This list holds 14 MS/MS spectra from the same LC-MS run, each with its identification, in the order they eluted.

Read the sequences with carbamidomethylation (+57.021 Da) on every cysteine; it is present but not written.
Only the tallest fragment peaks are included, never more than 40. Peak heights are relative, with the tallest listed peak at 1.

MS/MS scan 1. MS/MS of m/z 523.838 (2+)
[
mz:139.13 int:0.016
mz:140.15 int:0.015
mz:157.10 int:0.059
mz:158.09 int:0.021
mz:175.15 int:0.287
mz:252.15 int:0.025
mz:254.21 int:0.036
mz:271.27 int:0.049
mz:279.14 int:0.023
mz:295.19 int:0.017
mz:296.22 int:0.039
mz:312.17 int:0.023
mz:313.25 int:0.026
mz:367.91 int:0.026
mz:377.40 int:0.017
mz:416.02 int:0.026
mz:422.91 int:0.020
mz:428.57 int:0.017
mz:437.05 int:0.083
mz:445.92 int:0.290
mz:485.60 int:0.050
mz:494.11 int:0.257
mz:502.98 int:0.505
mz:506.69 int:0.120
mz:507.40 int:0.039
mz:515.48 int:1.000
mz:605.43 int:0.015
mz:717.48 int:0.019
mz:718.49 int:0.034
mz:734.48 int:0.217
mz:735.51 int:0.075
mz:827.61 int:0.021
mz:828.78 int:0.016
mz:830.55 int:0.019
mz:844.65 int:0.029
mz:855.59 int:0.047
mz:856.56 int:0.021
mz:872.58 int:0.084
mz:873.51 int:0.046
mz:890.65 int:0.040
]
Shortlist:
  RRPVLIHR | high
Calculated monoisotopic mass: 1045.6621 Da; Precursor neutral mass: 1045.661 Da; Residues whose order the peaks leave open: P3-I6
Annotation:
- y1, 175.15
- y2, 312.17
- y6, 734.48
- y6++, 367.91
- y7, 890.65
- y7++, 445.92
- b2, 313.25
- b6, 735.51
- b7, 872.58
- b7++, 437.05
- y1-H2O, 157.10
- b2-NH3, 296.22
- b5-NH3, 605.43
- b6-NH3, 718.49
- b7-NH3, 855.59
- a7, 844.65
- b7-NH3 M+1, 856.56

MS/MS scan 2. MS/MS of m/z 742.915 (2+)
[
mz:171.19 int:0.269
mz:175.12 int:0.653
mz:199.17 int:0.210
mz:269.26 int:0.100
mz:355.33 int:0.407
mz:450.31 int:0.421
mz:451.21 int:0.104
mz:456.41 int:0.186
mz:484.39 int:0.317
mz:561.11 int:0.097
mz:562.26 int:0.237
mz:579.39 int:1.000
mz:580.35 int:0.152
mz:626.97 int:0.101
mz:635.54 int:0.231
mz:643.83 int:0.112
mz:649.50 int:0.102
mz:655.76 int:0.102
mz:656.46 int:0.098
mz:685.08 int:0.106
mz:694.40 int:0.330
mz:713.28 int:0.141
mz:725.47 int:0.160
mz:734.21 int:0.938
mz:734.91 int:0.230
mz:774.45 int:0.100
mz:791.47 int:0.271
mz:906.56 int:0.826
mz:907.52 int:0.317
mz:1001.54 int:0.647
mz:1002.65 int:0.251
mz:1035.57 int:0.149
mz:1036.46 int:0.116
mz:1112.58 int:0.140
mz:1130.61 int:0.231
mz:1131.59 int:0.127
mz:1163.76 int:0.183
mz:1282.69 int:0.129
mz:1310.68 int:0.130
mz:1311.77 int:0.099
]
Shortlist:
  VVREPIPDEKFR | high
Calculated monoisotopic mass: 1483.8147 Da; Precursor neutral mass: 1483.815 Da; Residues whose order the peaks leave open: P5-P7
Annotation:
- y1, 175.12
- y3, 450.31
- y4, 579.39
- y5, 694.40
- y8, 1001.54
- y9, 1130.61
- y10++, 643.83
- b2, 199.17
- b3, 355.33
- b4, 484.39
- b8, 906.56
- b9, 1035.57
- b10, 1163.76
- b11, 1310.68
- y4-NH3, 562.26
- y9-H2O, 1112.58
- a2, 171.19
- a4, 456.41
- b7-NH3 or y6-NH3, 774.45
- y6 or b7, 791.47
- precursor-H2O++, 734.21
- y3 M+1, 451.21
- y4 M+1, 580.35
- b8 M+1, 907.52
- y8 M+1, 1002.65
- b9 M+1, 1036.46
- y9 M+1, 1131.59
- b11 M+1, 1311.77

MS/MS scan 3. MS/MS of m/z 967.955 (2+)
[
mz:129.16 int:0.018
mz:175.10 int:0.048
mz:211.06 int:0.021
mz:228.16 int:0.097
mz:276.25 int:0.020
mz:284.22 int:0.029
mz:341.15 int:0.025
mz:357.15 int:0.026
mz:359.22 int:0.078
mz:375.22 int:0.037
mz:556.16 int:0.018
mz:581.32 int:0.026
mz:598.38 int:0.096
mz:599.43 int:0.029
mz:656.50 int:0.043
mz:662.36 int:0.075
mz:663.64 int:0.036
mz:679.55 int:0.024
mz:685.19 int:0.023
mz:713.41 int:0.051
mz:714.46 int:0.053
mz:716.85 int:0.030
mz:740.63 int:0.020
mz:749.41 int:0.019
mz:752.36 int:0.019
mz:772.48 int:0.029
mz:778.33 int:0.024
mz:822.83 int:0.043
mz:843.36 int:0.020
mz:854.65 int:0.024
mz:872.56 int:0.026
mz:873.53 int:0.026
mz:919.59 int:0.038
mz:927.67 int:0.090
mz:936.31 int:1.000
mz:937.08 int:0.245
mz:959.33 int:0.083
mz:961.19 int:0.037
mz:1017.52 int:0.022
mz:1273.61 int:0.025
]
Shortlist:
  VQFQGPGETVDDM(+15.99)RPSR | high
Calculated monoisotopic mass: 1933.8952 Da; Precursor neutral mass: 1933.895 Da; Residues whose order the peaks leave open: V1-Q2, G5-G7, T9-D12, M13-R14, P15-S16
Annotation:
- y1, 175.10
- y3, 359.22
- y5, 662.36
- y13++, 716.85
- y15++, 854.65
- b2, 228.16
- b3, 375.22
- b7, 714.46
- b8, 843.36
- b12, 1273.61
- y3-H2O, 341.15
- b2-NH3, 211.06
- b3-H2O, 357.15

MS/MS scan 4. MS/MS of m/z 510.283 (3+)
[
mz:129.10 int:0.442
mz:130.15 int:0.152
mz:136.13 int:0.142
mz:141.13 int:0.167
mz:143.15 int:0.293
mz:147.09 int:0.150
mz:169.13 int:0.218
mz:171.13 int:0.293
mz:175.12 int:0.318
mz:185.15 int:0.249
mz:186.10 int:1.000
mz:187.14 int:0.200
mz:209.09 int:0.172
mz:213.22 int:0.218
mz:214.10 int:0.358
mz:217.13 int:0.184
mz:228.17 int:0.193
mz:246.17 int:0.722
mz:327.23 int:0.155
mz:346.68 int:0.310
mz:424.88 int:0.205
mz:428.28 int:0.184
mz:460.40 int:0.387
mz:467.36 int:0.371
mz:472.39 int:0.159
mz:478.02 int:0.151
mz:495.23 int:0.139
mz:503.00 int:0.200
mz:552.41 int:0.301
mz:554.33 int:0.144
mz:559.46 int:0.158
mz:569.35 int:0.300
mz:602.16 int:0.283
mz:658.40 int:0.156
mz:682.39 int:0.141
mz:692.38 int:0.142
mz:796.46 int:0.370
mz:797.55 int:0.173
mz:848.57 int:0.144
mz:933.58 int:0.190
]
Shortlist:
  NVIVVAHNLAHDAR | high
Calculated monoisotopic mass: 1527.8270 Da; Precursor neutral mass: 1527.827 Da; Residues whose order the peaks leave open: N1-V2, A10-D12
Annotation:
- y1, 175.12
- y2, 246.17
- y5, 569.35
- y6, 682.39
- y7, 796.46
- y8, 933.58
- y8++, 467.36
- y9++, 503.00
- y10++, 552.41
- y11++, 602.16
- y12++, 658.40
- b2, 214.10
- b3, 327.23
- y2-H2O, 228.17
- a2, 186.10
- y7 M+1, 797.55

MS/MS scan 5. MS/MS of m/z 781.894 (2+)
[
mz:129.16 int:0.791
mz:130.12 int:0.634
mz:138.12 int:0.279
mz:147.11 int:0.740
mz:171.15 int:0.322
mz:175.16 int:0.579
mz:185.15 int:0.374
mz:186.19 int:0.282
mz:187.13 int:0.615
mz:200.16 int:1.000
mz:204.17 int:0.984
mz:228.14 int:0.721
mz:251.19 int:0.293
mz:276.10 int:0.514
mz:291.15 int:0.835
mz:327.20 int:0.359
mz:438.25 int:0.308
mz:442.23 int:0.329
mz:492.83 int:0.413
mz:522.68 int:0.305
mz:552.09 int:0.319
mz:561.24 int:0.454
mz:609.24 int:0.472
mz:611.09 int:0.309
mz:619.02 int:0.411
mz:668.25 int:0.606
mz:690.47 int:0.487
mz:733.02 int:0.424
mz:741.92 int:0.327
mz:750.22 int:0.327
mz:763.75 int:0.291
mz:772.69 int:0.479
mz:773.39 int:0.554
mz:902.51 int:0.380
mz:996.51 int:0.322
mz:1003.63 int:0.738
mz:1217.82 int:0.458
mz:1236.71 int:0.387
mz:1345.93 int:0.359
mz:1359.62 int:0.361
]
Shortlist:
  NLVDVRSPDEFSGK | high
Calculated monoisotopic mass: 1561.7736 Da; Precursor neutral mass: 1561.773 Da; Residues whose order the peaks leave open: N1-L2, V5-D9
Annotation:
- y1, 147.11
- y2, 204.17
- y3, 291.15
- y4, 438.25
- y10++, 561.24
- y11, 1236.71
- y11++, 619.02
- y12++, 668.25
- b2, 228.14
- b3, 327.20
- b4, 442.23
- b9, 996.51
- b12, 1359.62
- y1-H2O, 129.16
- a2, 200.16
- precursor-H2O++, 772.69

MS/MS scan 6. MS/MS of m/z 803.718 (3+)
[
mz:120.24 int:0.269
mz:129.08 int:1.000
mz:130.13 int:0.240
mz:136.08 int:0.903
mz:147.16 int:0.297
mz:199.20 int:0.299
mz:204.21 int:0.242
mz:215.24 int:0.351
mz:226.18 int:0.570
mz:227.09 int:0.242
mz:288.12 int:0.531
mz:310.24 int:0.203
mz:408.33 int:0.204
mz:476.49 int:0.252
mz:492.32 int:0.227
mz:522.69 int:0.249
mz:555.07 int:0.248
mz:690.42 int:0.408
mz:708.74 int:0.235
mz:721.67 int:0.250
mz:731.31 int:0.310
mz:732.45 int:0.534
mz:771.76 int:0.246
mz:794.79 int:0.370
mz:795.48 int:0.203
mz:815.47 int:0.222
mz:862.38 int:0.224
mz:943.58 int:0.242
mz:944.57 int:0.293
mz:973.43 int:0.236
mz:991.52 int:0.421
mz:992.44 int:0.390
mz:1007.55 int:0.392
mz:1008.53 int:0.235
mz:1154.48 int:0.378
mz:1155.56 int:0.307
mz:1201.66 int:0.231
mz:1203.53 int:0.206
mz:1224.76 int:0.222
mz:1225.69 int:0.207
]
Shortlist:
  ELQDRYGEYFTGAM(+15.99)GAESIKK | fairly high
Calculated monoisotopic mass: 2408.1318 Da; Precursor neutral mass: 2408.132 Da; Residues whose order the peaks leave open: E1-G7, G12-M14, G15-K20
Annotation:
- y1, 147.16
- y7, 732.45
- y10, 1007.55
- y11++, 555.07
- b7, 862.38
- b8, 991.52
- b9, 1154.48
- y1-H2O, 129.08
- b8-H2O, 973.43
- a2, 215.24
- imm. F, 120.24
- imm. Y, 136.08
- y10 M+1, 1008.53
- b9 M+1, 1155.56

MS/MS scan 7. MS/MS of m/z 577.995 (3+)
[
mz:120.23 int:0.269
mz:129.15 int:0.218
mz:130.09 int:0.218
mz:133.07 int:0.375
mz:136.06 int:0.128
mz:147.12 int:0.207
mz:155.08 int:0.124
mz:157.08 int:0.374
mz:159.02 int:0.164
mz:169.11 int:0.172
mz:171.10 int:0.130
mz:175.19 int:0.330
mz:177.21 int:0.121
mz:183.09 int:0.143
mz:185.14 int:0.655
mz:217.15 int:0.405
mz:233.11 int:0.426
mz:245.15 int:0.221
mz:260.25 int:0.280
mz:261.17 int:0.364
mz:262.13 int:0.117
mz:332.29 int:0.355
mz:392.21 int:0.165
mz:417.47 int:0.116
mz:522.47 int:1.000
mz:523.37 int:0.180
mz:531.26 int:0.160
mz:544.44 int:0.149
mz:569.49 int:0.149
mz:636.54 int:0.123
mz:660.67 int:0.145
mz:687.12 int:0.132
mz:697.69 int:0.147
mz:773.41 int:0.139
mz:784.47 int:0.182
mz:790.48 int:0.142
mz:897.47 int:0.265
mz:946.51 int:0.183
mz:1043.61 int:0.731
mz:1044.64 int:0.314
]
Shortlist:
  IAFLMLPGVGTKEDIK | fairly high
Calculated monoisotopic mass: 1730.9641 Da; Precursor neutral mass: 1730.963 Da; Residues whose order the peaks leave open: I1-A2, L4-L6, G8-V9, G10-D14
Annotation:
- y1, 147.12
- y2, 260.25
- y7, 790.48
- y9, 946.51
- y10, 1043.61
- y10++, 522.47
- b2, 185.14
- b3, 332.29
- y1-H2O, 129.15
- y7-NH3, 773.41
- b15-H2O++, 784.47
- a2, 157.08
- imm. F, 120.23
- y10 M+1, 1044.64

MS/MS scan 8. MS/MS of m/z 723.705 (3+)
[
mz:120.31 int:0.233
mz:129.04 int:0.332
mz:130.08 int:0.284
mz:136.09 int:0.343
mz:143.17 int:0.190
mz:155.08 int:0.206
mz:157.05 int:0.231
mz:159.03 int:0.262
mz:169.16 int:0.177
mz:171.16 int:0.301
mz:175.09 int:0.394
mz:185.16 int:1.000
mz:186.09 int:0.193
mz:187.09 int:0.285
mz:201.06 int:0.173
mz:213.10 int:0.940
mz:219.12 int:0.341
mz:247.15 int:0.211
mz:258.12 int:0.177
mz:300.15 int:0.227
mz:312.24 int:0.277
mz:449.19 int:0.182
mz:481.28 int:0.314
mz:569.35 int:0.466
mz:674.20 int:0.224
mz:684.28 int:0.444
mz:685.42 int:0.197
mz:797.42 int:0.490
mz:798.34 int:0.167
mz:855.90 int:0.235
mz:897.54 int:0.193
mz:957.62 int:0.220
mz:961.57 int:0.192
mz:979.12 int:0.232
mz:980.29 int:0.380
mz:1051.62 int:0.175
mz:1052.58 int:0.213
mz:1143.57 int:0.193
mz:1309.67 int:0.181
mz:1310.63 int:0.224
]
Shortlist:
  LVVFADSKGELNVLDAYCR | high
Calculated monoisotopic mass: 2168.0936 Da; Precursor neutral mass: 2168.093 Da; Residues whose order the peaks leave open: L1-V2, A5-K8, G9-N12, A16-C18
Annotation:
- y1, 175.09
- y4, 569.35
- y5, 684.28
- y6, 797.42
- y7++, 449.19
- y11, 1309.67
- y15++, 855.90
- y17++, 979.12
- b2, 213.10
- b3, 312.24
- a2, 185.16
- imm. Y, 136.09
- y5 M+1, 685.42
- y6 M+1, 798.34

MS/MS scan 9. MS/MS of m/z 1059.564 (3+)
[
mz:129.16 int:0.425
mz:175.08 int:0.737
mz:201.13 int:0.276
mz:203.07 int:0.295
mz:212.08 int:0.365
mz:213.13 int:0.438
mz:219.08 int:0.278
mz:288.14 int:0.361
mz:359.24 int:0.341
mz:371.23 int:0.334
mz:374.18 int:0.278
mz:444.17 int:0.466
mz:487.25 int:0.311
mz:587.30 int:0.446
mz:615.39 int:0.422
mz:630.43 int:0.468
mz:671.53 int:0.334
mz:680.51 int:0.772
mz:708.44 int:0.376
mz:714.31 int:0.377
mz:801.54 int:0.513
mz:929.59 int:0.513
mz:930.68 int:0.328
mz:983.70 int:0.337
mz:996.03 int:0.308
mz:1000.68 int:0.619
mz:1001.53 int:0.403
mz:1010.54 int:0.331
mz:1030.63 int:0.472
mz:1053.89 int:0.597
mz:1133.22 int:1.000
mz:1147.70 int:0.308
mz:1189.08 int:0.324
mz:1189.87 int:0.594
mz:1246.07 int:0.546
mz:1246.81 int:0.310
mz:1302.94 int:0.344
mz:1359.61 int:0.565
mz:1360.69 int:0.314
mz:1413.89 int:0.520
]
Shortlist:
  GVDTSNLLISADAHLLMPYHVAIDKVVER | fairly high
Calculated monoisotopic mass: 3175.6700 Da; Precursor neutral mass: 3175.670 Da; Residues whose order the peaks leave open: G1-S5, N6-L7, I9-S10, A11-D12, A13-V21, A22-D24, K25-E28
Annotation:
- y1, 175.08
- y5, 630.43
- y8, 929.59
- y17++, 996.03
- y21++, 1189.08
- y22++, 1246.07
- y24++, 1359.61
- b10, 1000.68
- a2, 129.16
- y8 M+1, 930.68
- b10 M+1, 1001.53

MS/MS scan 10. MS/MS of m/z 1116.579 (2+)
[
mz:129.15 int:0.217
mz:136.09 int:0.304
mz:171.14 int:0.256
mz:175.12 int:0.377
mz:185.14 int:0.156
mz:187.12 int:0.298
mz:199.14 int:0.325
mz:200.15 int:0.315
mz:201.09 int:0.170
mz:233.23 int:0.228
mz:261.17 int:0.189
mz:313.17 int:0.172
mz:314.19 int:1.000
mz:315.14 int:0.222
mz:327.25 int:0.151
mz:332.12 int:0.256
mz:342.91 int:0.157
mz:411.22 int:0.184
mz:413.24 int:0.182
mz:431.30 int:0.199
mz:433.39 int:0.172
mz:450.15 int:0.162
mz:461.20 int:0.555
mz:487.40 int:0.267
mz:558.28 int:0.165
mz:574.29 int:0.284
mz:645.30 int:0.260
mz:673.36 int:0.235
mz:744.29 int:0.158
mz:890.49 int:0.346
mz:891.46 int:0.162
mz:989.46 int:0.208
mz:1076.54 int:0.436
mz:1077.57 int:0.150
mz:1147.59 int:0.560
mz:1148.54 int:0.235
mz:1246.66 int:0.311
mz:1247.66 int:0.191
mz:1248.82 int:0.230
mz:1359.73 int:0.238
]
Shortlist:
  VVDVPYAEIVASVSSASAGPGTR | high
Calculated monoisotopic mass: 2231.1434 Da; Precursor neutral mass: 2231.143 Da; Residues whose order the peaks leave open: P5-Y6, S14-A16, G19-T22
Annotation:
- y1, 175.12
- y5, 487.40
- y6, 558.28
- y7, 645.30
- y10, 890.49
- y11, 989.46
- y12, 1076.54
- y13, 1147.59
- y13++, 574.29
- y14, 1246.66
- y15, 1359.73
- b2, 199.14
- b3, 314.19
- b4, 413.24
- b6, 673.36
- b7, 744.29
- a2, 171.14
- imm. Y, 136.09
- y10 M+1, 891.46
- y12 M+1, 1077.57
- y13 M+1, 1148.54
- y14 M+1, 1247.66

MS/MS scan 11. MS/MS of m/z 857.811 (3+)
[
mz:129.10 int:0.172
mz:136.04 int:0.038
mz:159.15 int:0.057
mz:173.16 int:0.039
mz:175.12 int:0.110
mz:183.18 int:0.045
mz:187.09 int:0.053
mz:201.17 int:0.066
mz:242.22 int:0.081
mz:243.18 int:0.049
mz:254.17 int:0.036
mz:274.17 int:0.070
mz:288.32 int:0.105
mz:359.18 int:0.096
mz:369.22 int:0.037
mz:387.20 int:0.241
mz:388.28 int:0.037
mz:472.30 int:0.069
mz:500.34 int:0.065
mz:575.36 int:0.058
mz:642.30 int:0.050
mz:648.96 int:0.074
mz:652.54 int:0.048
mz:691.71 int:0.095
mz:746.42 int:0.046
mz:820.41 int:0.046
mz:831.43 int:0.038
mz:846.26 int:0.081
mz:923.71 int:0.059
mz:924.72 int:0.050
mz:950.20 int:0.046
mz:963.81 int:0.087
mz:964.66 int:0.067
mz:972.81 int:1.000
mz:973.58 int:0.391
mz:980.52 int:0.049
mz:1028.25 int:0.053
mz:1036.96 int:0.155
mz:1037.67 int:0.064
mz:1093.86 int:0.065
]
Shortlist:
  LSGEIKPGVTATDVVLTVTDMLRR | fairly high
Calculated monoisotopic mass: 2570.4102 Da; Precursor neutral mass: 2570.411 Da; Residues whose order the peaks leave open: L1-S2, G3-E4, P7-V9, T10-D20, M21-R23
Annotation:
- y1, 175.12
- y4, 575.36
- y4++, 288.32
- y15++, 846.26
- y18++, 972.81
- y19++, 1036.96
- y19+++, 691.71
- b2, 201.17
- b4, 387.20
- b5, 500.34
- y18-H2O++, 963.81
- b2-H2O, 183.18
- b4-H2O, 369.22
- a2, 173.16
- a4, 359.18
- a5, 472.30
- b4 M+1, 388.28

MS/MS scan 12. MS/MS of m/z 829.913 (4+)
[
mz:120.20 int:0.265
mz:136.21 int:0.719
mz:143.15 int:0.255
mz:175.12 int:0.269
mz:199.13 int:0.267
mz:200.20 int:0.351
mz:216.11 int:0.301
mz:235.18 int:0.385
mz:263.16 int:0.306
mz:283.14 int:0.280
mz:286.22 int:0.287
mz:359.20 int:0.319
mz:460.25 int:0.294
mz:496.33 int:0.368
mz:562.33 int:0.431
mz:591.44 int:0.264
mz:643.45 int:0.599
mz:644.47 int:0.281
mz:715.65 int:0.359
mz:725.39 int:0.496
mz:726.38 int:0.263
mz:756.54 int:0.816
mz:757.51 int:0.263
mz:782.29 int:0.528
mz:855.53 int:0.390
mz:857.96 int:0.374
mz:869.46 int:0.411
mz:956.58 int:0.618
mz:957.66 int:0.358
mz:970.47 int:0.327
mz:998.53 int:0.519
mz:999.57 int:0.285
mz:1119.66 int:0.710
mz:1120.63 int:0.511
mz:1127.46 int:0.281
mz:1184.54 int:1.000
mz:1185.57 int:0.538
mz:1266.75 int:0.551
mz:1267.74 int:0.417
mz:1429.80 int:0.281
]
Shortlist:
  ERIYYGSEEGIDFTNIYFYTVLFHALR | fairly high
Calculated monoisotopic mass: 3315.6241 Da; Precursor neutral mass: 3315.623 Da; Residues whose order the peaks leave open: E1-R2, I11-I16, A25-L26
Annotation:
- y1, 175.12
- y3, 359.20
- y4, 496.33
- y5, 643.45
- y6, 756.54
- y7, 855.53
- y8, 956.58
- y9, 1119.66
- y10, 1266.75
- y11, 1429.80
- y11++, 715.65
- b2, 286.22
- b3++, 200.20
- b4, 562.33
- b5, 725.39
- b6, 782.29
- b7, 869.46
- b8, 998.53
- b9, 1127.46
- b10, 1184.54
- imm. F, 120.20
- imm. Y, 136.21
- y5 M+1, 644.47
- b5 M+1, 726.38
- y6 M+1, 757.51
- y8 M+1, 957.66
- b8 M+1, 999.57
- y9 M+1, 1120.63
- b10 M+1, 1185.57
- y10 M+1, 1267.74

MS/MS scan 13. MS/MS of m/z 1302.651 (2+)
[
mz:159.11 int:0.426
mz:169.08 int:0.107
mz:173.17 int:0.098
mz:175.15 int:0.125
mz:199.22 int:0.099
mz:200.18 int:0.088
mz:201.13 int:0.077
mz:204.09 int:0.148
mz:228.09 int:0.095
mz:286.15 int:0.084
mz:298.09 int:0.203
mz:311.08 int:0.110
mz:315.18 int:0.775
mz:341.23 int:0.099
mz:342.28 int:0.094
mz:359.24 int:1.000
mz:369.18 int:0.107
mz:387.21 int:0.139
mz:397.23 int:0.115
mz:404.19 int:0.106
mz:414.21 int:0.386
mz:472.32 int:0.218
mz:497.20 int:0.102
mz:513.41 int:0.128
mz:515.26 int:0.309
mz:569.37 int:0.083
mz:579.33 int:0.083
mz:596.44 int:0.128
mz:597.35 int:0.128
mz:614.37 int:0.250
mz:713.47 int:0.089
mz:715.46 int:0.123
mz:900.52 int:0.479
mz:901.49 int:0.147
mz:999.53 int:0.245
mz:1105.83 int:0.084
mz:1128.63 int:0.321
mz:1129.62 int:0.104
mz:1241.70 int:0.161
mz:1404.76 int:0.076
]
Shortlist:
  TVWQVVSDGLDYIEVGQNEIPSR | high
Calculated monoisotopic mass: 2603.2867 Da; Precursor neutral mass: 2603.287 Da; Residues whose order the peaks leave open: T1-V2, S7-D11, G16-Q17, N18-E19, I20-S22
Annotation:
- y1, 175.15
- y4, 472.32
- y6, 715.46
- y8, 900.52
- y9, 999.53
- y10, 1128.63
- y11, 1241.70
- y12, 1404.76
- b2, 201.13
- b3, 387.21
- b4, 515.26
- b5, 614.37
- b6, 713.47
- y3-H2O, 341.23
- b3-H2O, 369.18
- b4-H2O, 497.20
- b5-H2O, 596.44
- b5-NH3, 597.35
- a2, 173.17
- y3 or a3, 359.24
- imm. W, 159.11
- y8 M+1, 901.49
- y10 M+1, 1129.62

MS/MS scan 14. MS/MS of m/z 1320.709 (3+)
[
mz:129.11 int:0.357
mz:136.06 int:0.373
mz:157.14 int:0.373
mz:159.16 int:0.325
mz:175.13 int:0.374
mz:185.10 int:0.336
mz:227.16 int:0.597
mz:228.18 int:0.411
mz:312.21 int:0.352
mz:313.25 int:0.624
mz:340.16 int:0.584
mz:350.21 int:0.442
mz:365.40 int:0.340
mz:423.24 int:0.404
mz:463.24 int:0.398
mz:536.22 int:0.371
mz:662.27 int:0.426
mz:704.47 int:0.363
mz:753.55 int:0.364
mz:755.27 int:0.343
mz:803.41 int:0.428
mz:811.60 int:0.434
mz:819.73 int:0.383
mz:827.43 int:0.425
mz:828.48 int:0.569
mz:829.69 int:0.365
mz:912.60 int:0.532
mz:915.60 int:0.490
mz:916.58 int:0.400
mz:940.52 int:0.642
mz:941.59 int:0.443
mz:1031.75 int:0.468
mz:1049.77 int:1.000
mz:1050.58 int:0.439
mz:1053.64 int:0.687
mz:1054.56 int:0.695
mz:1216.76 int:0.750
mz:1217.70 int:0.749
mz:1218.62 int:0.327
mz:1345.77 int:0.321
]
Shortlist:
  YGELLGGHLIGPDVSELLPELTLAQKWDLTVNELAR | fairly high
Calculated monoisotopic mass: 3959.1044 Da; Precursor neutral mass: 3959.105 Da; Residues whose order the peaks leave open: Y1-E3, L5-H8, G11-E16, L17-K26, W27-D28, L29-A35
Annotation:
- y1, 175.13
- y8, 915.60
- y10, 1216.76
- b3, 350.21
- b4, 463.24
- b8, 827.43
- b9, 940.52
- b10, 1053.64
- b16++, 819.73
- y1-H2O, 157.14
- imm. Y, 136.06
- imm. W, 159.16
- b9 M+1, 941.59

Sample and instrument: Sample species: Mycolicibacterium smegmatis. enzyme=trypsin. The instrument was Orbitrap Fusion. Low-resolution MS/MS; allow 0.5 m/z on fragment masses.